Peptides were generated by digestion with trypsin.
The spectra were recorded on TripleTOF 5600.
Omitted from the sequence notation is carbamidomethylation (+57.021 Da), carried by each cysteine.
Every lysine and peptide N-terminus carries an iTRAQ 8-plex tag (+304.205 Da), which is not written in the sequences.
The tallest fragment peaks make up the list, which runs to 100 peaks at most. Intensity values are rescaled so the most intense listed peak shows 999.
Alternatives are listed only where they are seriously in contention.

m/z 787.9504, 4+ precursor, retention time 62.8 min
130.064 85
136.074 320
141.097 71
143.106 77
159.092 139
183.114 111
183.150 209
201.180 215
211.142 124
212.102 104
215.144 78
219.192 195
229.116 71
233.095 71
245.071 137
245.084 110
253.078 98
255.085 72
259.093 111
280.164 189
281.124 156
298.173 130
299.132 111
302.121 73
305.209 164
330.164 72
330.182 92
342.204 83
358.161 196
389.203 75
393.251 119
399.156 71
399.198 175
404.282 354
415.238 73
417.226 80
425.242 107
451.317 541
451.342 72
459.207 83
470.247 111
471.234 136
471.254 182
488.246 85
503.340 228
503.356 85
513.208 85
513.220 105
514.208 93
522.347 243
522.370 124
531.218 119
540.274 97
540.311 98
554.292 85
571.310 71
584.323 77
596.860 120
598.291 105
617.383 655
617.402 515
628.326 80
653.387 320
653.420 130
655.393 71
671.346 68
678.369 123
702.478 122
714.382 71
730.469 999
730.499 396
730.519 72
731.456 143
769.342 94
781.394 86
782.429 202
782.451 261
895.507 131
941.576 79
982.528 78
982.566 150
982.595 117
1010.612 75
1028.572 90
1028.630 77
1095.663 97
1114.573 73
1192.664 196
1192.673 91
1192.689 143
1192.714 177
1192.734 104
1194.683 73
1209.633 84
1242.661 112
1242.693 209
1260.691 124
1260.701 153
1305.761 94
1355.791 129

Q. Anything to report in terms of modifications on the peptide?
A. None to report.

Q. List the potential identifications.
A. VVNIPNSMTILDELLPISIEMAK (0.99)

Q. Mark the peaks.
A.
280.16 int. PIS-H2O
281.12 int. PNS-H2O
298.17 int. PIS
299.13 int. PNS
305.21 tag ion
330.16 int. SIE
342.20 int. ILD
358.16 int. LDE
404.28 b1
451.32 y1
503.36 b2
522.35 y2
596.86 y8^2+
617.38 b3
653.39 y3
671.35 int. PISIEM
702.48 a4
730.47 b4
782.43 y4
895.51 y5
941.58 b6
982.57 y6
1010.61 b7-H2O
1192.69 y8
1242.69 b9-H2O
1260.69 b9
1305.76 y9
1355.79 b10-H2O

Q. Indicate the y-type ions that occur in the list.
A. y1, y2, y3, y4, y5, y6, y8 and y9.

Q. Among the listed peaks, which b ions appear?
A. b1, b2, b3, b4, b6 and b9.

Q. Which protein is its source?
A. UDP-glucose 4,6-dehydratase (Ahy_A07g037085, A0A445CHU1), residues 574 to 596; it is shared, with other genes numbering 3.

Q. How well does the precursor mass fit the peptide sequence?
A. The expected m/z is 787.9510, making the error -0.7 ppm.